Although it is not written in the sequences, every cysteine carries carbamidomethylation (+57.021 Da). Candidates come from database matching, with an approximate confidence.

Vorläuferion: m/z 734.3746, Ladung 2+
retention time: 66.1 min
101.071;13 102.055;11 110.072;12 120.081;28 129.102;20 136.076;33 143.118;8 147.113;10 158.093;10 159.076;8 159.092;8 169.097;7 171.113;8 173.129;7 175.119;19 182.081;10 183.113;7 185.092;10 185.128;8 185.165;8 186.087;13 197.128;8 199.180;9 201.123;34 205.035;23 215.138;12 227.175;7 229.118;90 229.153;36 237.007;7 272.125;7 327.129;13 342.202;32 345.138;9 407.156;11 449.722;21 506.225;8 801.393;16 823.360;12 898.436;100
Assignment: VEILDPPSGAAAGDR (90%)
Modifications: none; Explained intensity: 48%; Bonds covered: 4 of 14; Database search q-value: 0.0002; Precursor neutral mass: 1466.735 Da
Annotated peaks: 102.055 [immonium E] | 158.093 [y1-17] | 175.119 [y1] | 185.092 [internal PS] | 199.180 [internal IL-28] | 201.123 [a2] | 227.175 [internal IL] | 229.118 [b2] | 342.202 [b3] | 449.722 [y10^2] | 898.436 [y10]

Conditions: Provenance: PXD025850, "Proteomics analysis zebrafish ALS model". Organism: Danio rerio. Experimental condition: material: whole larvae; time: 6 days post fertilization. Cleaved with trypsin. MS used: Q Exactive.